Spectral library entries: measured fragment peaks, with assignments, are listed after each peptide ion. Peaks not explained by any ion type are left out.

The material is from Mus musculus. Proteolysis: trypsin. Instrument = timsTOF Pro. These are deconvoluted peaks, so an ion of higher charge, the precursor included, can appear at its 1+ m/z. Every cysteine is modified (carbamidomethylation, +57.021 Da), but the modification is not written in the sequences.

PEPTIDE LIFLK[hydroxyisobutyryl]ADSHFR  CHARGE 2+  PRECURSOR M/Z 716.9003
374.243[19%] "b3+"
487.327[11%] "b4+"
546.276[18%] "y4+"
661.305[32%] "y5+"
673.463[6%] "a5+"
701.457[16%] "b5+"
732.339[100%] "y6+"
772.496[13%] "b6+"
946.472[63%] "y7+"
1059.555[43%] "y8+"
1206.625[94%] "y9+"
1319.708[12%] "y10+"
Match confidence: fairly high